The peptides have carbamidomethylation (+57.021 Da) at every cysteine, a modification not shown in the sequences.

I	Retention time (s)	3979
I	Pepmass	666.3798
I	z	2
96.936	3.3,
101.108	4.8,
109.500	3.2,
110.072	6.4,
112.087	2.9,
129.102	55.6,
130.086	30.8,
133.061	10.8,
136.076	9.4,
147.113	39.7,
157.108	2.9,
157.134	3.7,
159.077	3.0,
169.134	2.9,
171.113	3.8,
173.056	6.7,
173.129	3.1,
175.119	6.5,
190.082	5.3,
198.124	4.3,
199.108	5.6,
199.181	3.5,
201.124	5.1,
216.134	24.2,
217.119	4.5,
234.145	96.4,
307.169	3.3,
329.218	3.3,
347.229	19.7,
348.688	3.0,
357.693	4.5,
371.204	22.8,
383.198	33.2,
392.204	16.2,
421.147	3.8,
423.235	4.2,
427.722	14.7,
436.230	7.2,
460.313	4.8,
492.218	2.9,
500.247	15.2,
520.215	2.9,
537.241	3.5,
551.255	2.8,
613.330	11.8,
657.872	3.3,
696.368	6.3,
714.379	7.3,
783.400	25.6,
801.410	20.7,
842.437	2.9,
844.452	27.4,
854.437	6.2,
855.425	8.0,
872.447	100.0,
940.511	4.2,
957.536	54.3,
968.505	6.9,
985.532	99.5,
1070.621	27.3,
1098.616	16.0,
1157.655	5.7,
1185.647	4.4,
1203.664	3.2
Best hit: RVDELTSALISK (0.99)
Mods: none; Molecular formula: C57H102N16O20; Calculated mass: 1330.7456 Da; Matched intensity: 84%; Bond coverage: 9 of 11; Source protein: DEAD-box ATP-dependent RNA helicase CshA (cshA, Q99SH6); Location: 252-263; Species: Staphylococcus aureus; Neutral mass: 1330.745 Da
Marked peaks:
m/z 101.108: imm(K)
m/z 112.087: imm(R-17)
m/z 129.102: y1-18
m/z 130.086: y1-17
m/z 147.113: y1
m/z 159.077: int(SA)
m/z 173.129: int(IS-28)
m/z 201.124: int(IS)
m/z 216.134: y2-18
m/z 217.119: y2-17
m/z 234.145: y2
m/z 329.218: y3-18
m/z 347.229: y3
m/z 348.688: b6-18^2+
m/z 357.693: b6^2+
m/z 371.204: b3
m/z 392.204: b7-18^2+
m/z 427.722: b8-18^2+
m/z 460.313: y4
m/z 500.247: b4
m/z 613.330: b5
m/z 657.872: precursor-17^2+
m/z 696.368: b6-18
m/z 714.379: b6
m/z 783.400: b7-18
m/z 801.410: b7
m/z 844.452: a8
m/z 854.437: b8-18
m/z 855.425: b8-17
m/z 872.447: b8
m/z 957.536: a9
m/z 968.505: b9-17
m/z 985.532: b9
m/z 1070.621: a10
m/z 1098.616: b10
m/z 1157.655: a11
m/z 1185.647: b11

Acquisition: Species of origin: Staphylococcus aureus. Sample conditions: strain: SA191REV (sequence type 239); material: cells; medium: LB. enzyme=trypsin. Instrument: Q Exactive HF.